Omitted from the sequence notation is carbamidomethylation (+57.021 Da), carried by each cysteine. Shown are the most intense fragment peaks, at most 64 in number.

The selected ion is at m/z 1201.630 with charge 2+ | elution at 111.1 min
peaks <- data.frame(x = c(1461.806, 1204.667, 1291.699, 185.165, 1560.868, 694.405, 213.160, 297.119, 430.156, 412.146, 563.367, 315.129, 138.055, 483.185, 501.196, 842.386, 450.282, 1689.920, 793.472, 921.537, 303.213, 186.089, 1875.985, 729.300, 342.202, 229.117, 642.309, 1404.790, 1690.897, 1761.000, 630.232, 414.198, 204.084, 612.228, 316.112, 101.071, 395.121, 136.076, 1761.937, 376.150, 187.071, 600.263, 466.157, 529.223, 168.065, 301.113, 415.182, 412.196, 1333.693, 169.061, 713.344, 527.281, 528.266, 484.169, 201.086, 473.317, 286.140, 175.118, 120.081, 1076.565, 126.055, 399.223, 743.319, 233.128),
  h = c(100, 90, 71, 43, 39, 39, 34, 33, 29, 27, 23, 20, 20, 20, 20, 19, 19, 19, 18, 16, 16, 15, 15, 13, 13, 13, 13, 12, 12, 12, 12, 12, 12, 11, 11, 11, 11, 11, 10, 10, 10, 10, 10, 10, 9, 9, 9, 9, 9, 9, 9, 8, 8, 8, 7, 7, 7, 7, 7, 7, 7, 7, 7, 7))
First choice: IVEGQDAEVGLSPWQVMLFRK - 0.99
Modified residues: none; Chemical formula: C109H172N28O31S; Bonds covered: 17 of 20; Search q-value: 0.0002; Protein's organism: Bos taurus; Neutral mass: 2401.245 Da
Explained peaks: 101.071 Q immonium, 120.081 F immonium, 169.061 internal EG-H2O, 185.165 a2, 186.089 internal GQ, 187.071 internal EG, 201.086 internal AE, 213.160 b2, 229.117 internal VE, 286.140 internal VEG, 297.119 internal EGQ-H2O, 301.113 internal GQD, 303.213 y2, 315.129 internal EGQ, 316.112 internal DAE, 342.202 b3, 399.223 b4, 412.196 internal PWQ, 414.198 internal VEGQ, 415.182 internal DAEV, 430.156 internal EGQD, 450.282 y3, 527.281 b5, 563.367 y4, 642.309 b6, 694.405 y5, 713.344 b7, 793.472 y6, 842.386 b8, 921.537 y7, 1204.667 y9, 1291.699 y10, 1404.790 y11, 1461.806 y12, 1560.868 y13, 1689.920 y14, 1875.985 y16

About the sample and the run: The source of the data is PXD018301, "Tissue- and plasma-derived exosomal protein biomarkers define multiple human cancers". Organisms in this study: Homo sapiens and Mus musculus. The study profiles the proteome of exosomes and exomeres from cancer cell lines, tissue explants, plasma and other bodily fluids to find pan-exosome markers and cancer-specific exosomal protein biomarkers. Recorded for this sample: strain: Pan02 (pancreatic cancer cell line); material: exosomes from cell culture supernatant; extract: sequential ultracentrifugation, tryptic digest. Enzyme: trypsin. Fragmentation mode: HCD.